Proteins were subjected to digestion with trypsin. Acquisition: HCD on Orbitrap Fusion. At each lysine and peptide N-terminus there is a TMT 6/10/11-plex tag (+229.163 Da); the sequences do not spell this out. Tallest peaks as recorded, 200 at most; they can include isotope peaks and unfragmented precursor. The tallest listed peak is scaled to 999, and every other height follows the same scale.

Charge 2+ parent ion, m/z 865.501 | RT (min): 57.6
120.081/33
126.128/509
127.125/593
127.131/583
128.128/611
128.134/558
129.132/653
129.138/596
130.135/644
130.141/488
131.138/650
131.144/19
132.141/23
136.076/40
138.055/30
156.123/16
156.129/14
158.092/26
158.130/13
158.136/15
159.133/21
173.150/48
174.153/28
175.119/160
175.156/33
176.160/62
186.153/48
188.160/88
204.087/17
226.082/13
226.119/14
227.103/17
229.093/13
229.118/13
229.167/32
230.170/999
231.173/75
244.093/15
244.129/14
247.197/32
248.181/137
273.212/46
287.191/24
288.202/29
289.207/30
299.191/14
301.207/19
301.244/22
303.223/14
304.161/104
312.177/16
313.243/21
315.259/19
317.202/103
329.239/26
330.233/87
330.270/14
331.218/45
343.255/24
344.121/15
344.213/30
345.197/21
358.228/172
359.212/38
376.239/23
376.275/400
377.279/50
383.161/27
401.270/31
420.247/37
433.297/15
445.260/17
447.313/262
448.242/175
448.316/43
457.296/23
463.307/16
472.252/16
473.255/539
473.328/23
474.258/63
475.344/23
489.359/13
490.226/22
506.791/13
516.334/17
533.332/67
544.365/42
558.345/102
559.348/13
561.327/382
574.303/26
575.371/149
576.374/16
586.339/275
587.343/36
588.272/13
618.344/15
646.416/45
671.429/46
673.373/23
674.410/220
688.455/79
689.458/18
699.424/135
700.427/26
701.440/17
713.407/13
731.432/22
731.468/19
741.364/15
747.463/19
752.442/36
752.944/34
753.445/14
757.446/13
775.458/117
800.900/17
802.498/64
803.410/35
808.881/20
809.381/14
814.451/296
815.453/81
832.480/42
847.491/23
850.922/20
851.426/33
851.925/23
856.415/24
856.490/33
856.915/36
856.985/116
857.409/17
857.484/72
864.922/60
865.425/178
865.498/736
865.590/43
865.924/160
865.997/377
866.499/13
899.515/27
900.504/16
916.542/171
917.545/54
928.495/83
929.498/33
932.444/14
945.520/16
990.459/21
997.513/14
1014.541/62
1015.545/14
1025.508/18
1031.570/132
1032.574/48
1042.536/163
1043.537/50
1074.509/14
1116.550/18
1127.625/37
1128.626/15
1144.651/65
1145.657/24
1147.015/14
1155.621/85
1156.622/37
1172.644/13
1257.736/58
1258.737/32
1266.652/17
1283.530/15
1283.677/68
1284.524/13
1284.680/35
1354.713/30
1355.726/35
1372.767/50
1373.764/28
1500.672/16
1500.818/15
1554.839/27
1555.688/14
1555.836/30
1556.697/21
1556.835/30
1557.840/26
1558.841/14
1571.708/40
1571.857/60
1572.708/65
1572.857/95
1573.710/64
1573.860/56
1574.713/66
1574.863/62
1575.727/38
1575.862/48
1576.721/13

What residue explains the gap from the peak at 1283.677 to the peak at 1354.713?
Taking the difference yields 71.036, in agreement with alanine (A), residue mass 71.037.

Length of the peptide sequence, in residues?
11 residues.

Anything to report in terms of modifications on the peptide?
Negative.

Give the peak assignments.
y1 +K 376.275; y2 +A 447.313; y3 +Q 575.371; y4 +L 688.455; y5 +N 802.498; y6 +N 916.542; y7 +D 1031.570; y8 +I 1144.651; y9 +L 1257.736; y10 +D 1372.767; b1 +Q 358.228; b2 +D 473.255; b3 +L 586.339; b4 +I 699.424; b5 +D 814.451; b6 +N 928.495; b7 +N 1042.536; b8 +L 1155.621; b9 +Q 1283.677; b10 +A 1354.713; y4-NH3 671.429; y6-NH3 899.515; y7-NH3 1014.541; y8-NH3 1127.625; y10-NH3 1355.726; b7-NH3 1025.508; b9-NH3 1266.652; a1 330.233; a2 445.260; a3 558.345; a6 900.504; precursor-H2O^2 856.490; precursor-NH3^2 856.985; precursor^2 865.498; internal-NN 229.093; internal-DL 229.118; internal-DNN 344.121; intact tag 230.170; reporter ion 126.128; reporter ion 127.125; reporter ion 127.131; reporter ion 128.128; reporter ion 128.134; reporter ion 129.132; reporter ion 129.138; reporter ion 130.135; reporter ion 130.141; reporter ion 131.138; reporter ion 131.144; reporter ion+i 132.141; intact tag+i 231.173; y1+i 377.279; y2+i 448.316; b2+i 474.258; a3+i 559.348; y3+i 576.374; b3+i 587.343; y4+i 689.458; b4+i 700.427; b5+i 815.453; precursor-NH3^2+i 857.484; precursor^2+i 865.997; precursor^2+2i 866.499; y6+i 917.545; b6+i 929.498; y7-NH3+i 1015.545; y7+i 1032.574; b7+i 1043.537; y8-NH3+i 1128.626; y8+i 1145.657; b8+i 1156.622; y9+i 1258.737; b9+i 1284.680; y10+i 1373.764

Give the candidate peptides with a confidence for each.
QDLIDNNLQAK (confident, 99%)